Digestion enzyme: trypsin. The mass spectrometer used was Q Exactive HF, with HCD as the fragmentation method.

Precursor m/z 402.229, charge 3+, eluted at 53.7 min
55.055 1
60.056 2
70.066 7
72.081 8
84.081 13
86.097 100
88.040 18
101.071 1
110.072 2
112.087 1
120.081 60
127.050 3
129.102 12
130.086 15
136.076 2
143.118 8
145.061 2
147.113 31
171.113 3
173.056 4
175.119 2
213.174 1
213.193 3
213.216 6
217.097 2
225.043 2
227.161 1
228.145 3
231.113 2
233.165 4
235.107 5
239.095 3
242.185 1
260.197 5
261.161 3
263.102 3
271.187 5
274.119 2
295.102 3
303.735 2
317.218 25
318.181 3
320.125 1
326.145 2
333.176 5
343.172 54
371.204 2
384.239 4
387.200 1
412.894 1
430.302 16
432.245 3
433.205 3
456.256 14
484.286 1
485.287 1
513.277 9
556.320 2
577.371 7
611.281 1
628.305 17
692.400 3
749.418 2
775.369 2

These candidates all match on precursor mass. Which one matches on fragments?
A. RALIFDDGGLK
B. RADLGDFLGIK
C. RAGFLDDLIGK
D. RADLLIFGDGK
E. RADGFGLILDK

Select B (RADLGDFLGIK). Matched b and y ions stand at 4 for A, 13 for B, 5 for C, 5 for D and 3 for E.

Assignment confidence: secure, 99%
Matched peaks: 147.11: y1; 260.20: y2; 317.22: y3; 430.30: y4; 577.37: y5; 692.40: y6; 749.42: y7; 228.15: b2; 343.17: b3; 456.26: b4; 513.28: b5; 628.31: b6; 775.37: b7; 129.10: y1-18; 130.09: y1-17; 242.19: y2-18; 326.15: b3-17; 611.28: b6-17; 143.12: int. LG-28; 145.06: int. GD-28; 171.11: int. LG; 173.06: int. GD; 233.17: int. FL-28; 235.11: int. DF-28; 261.16: int. FL; 263.10: int. DF; 318.18: int. FLG; 320.13: int. GDF; 433.21: int. LGDF; 84.08: imm(K-17); 86.10: imm(L/I); 88.04: imm(D); 112.09: imm(R-17); 120.08: imm(F)